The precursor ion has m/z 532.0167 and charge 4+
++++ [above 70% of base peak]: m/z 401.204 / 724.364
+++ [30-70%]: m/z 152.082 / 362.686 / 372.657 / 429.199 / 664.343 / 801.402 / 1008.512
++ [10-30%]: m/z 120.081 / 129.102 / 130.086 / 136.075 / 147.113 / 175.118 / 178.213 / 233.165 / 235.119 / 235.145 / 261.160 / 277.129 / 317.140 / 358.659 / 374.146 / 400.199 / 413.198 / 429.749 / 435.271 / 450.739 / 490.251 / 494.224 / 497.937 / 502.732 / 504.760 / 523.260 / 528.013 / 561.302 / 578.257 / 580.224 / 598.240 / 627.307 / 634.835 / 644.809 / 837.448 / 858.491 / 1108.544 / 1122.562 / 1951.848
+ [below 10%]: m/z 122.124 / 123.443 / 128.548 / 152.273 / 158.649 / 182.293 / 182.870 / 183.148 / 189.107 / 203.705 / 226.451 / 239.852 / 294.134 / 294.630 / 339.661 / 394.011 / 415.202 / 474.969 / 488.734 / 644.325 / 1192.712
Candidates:
1. [Acetyl]-HPDSHQLFIGNLPHEVDK (prob. 35%)
2. something else (prob. 65%)
Measured neutral mass: 2124.038 Da
Peak annotations: y6 at 724.364, a1 at 152.082, b6 2+ at 372.657, y9 at 1008.512, b7 2+ at 429.199, y6 2+ at 362.686, y10 2+ at 561.302, Imm-F at 120.081, internal-LF-CO at 233.165, b11 2+ at 644.809, b8 2+ at 502.732, b5-H2O at 598.240, y9 2+ at 504.760, internal-LF at 261.160, y1-H2O at 129.102, internal-PHEVD at 578.257, y5 at 627.307, y4 at 490.251, y11 2+ at 634.835, b8-NH3 2+ at 494.224, y1-NH3 at 130.086, b2 at 277.129, internal-PH at 235.119, y1 at 147.113, b3-H2O at 374.146, y7 at 837.448

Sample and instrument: The study's record names Homo sapiens and Rattus norvegicus. The sample: strain: H9c2; material: cardiomyoblast cells, GFP-Trap eluate gel band; genotype: overexpression of human EGFP-G3BP1 (adenovirus); dose: MOI 50; time: 24 h after transduction; medium: DMEM with 10% fetal bovine serum; extract: GFP-Trap pull-down, in-gel trypsin digest; fraction: gel bands a-b (~79 kDa doublet). Digestion protease: trypsin. Spectra from Orbitrap Fusion Lumos, fragmentation method HCD.